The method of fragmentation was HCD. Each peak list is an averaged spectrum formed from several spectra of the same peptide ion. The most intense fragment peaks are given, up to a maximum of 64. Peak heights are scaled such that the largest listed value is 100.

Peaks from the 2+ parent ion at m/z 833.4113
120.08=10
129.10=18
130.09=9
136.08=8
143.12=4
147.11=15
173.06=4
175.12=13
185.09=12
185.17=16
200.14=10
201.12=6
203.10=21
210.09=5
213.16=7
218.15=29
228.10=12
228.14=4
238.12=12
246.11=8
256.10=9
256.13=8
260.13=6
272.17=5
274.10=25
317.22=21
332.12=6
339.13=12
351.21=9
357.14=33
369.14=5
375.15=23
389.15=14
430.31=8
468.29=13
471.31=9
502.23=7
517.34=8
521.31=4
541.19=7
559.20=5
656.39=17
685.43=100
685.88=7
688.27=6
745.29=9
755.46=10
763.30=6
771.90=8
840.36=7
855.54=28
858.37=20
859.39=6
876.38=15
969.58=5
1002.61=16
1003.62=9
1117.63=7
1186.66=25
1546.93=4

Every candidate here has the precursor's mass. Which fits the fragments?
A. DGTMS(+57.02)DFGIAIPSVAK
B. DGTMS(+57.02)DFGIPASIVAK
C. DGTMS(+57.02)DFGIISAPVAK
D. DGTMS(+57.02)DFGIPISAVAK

Selected: B, DGTMS(+57.02)DFGIPASIVAK.

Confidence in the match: 0.99
Annotated peaks:
mz,ion
147.11,y1+
218.15,y2+
317.22,y3+
430.31,y4+
517.34,y5+
685.43,y7+
855.54,y9+
1002.61,y10+
1117.63,y11+
173.06,b2+
274.10,b3+
129.10,y1-H2O+
130.09,y1-NH3+
200.14,y2-H2O+
201.12,y2-NH3+
256.10,b3-H2O+
246.11,a3+
238.12,int PAS-H2O
256.13,int PAS
468.29,int PASIV
120.08,imm F
1003.62,y10+ isotope